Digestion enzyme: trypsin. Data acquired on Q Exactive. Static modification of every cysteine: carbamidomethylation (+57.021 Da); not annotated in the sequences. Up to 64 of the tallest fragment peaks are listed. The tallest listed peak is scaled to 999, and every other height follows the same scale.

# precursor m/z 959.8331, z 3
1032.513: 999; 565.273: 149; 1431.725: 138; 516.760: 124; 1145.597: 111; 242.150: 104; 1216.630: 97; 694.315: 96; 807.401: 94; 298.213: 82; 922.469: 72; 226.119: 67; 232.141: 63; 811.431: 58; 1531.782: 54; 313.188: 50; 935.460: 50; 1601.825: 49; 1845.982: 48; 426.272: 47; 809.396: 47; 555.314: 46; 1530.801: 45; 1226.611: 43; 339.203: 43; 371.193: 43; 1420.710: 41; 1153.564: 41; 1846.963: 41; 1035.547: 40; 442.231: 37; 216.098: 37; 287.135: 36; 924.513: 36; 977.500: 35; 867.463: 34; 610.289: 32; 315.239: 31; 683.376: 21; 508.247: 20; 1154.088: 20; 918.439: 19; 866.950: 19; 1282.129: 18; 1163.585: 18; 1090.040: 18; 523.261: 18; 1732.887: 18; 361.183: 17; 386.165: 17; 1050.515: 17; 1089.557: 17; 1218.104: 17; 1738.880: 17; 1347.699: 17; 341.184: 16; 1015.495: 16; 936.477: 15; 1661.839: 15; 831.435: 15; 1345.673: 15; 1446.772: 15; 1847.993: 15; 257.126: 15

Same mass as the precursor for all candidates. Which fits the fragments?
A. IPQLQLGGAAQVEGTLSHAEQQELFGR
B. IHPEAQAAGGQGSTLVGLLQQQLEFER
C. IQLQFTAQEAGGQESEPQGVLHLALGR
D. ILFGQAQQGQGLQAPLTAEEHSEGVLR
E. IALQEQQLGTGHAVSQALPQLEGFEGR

The answer is E, IALQEQQLGTGHAVSQALPQLEGFEGR. Count the b and y ions that match: 2 for A, 1 for B, 2 for C, 0 for D and 29 for E.

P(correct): 0.99
Peak labels: 232.14 is y2; 361.18 is y3; 508.25 is y4; 565.27 is y5; 694.32 is y6; 807.40 is y7; 935.46 is y8; 1032.51 is y9; 516.76 is y9^2+; 1145.60 is y10; 1216.63 is y11; 1431.73 is y13; 1530.80 is y14; 1601.83 is y15; 1738.88 is y16; 977.50 is y19^2+; 1226.61 is y23^2+; 298.21 is b3; 426.27 is b4; 555.31 is b5; 683.38 is b6; 811.43 is b7; 924.51 is b8; 1347.70 is b13; 1446.77 is b14; 831.44 is b16^2+; 1732.89 is b17; 866.95 is b17^2+; 1845.98 is b18; 918.44 is y8-17; 1015.50 is y9-17; 1089.56 is y21-17^2+; 1218.10 is y23-17^2+; 1282.13 is y24-17^2+; 216.10 is int SQ; 226.12 is int PQ; 242.15 is int LQ; 257.13 is int QQ; 287.14 is int SQA; 313.19 is int ALQ; 339.20 is int LPQ; 371.19 is int LQE; 386.17 is int QEQ; 442.23 is int ALQE